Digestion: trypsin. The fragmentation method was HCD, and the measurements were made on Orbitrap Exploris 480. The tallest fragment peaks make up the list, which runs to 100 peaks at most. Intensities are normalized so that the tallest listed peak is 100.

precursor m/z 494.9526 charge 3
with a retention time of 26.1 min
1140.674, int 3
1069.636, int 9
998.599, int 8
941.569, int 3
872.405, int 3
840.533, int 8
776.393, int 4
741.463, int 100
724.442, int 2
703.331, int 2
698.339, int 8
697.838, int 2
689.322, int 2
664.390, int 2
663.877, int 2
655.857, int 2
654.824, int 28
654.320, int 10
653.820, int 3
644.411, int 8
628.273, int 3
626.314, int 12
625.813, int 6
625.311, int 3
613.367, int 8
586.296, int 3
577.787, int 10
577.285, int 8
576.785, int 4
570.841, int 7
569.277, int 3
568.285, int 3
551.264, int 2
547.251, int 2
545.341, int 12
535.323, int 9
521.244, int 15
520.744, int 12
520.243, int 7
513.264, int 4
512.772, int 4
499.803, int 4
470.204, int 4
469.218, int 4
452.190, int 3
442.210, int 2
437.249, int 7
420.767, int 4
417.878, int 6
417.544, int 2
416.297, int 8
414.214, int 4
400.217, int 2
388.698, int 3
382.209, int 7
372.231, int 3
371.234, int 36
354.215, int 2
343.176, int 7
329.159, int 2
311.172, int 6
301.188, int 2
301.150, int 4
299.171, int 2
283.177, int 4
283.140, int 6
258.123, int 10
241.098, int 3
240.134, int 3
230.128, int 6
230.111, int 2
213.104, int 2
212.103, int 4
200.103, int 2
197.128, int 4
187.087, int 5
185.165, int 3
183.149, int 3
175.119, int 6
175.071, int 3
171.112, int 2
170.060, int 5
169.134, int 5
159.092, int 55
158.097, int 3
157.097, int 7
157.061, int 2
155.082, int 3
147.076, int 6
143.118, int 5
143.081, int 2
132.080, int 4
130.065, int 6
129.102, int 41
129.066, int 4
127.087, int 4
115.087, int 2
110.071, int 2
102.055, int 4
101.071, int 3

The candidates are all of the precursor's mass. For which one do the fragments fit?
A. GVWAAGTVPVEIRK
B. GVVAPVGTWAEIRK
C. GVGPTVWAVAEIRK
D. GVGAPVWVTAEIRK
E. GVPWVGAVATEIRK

GVWAAGTVPVEIRK, option A. b and y ions matched to peaks: 17 for A, 4 for B, 5 for C, 5 for D and 4 for E.

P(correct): 0.99
Labelled peaks: y6 741.463 | W immonium 159.092 | a2 129.102 | y6(2+) 371.234 | y4 545.341 | internal-WA 258.123 | y10 1069.636 | y10(2+) 535.323 | y5 644.411 | y3 416.297 | y9 998.599 | y7 840.533 | y11(2+) 570.841 | b2 157.097 | b3 343.176 | internal-WA-28 230.128 | internal-VP-28 169.134 | y9(2+) 499.803 | internal-AAGT 301.150 | b4 414.214 | internal-VP 197.128 | y7(2+) 420.767 | E immonium 102.055 | internal-AG 129.066 | b7-18 625.311 | y11 1140.674 | internal-AG-28 101.071 | y12(2+) 663.877 | internal-AA-28 115.087 | y6-17 724.442 | internal-AAG 200.103 | internal-WAA 329.159 | internal-AA 143.081